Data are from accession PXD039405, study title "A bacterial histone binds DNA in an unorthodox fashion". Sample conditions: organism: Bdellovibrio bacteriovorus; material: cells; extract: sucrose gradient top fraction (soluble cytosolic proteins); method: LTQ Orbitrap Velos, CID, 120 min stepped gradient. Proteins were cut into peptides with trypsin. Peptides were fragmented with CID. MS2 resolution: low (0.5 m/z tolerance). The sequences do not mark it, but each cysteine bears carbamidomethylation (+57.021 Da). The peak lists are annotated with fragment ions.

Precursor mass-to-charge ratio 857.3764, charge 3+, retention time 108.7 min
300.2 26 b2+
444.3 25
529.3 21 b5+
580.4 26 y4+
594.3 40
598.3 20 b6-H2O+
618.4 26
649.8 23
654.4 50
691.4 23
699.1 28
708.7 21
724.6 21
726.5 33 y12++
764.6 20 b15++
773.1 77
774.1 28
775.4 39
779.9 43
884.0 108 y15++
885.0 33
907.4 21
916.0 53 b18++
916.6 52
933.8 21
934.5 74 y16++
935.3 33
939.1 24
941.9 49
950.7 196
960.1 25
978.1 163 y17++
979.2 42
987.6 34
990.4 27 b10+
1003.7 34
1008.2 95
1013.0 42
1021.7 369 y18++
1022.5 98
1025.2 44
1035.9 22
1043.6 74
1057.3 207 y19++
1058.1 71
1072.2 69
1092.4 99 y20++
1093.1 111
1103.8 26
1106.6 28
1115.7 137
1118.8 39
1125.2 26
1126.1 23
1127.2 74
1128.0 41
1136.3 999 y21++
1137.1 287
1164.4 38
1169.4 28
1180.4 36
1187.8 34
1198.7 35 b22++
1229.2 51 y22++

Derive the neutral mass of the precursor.
The neutral mass is 2569.107 Da, from (m/z − 1.00728) × 3.

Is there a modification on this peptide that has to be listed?
Yes, the peptide has oxidation on M17.

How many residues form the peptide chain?
23 residues in total.

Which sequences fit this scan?
IWSAASSTGEEAHSLGM(ox)VCEEFR
Probability correct: 90%
Close rivals: n/a

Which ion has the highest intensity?
At m/z 1136.3 the ion is y21++, which denotes the last 21 residues (SAASSTGEEAHSLGMVCEEFR), charge 2+.

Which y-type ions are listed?
y4, y12, y15, y16, y17, y18, y19, y20, y21 and y22.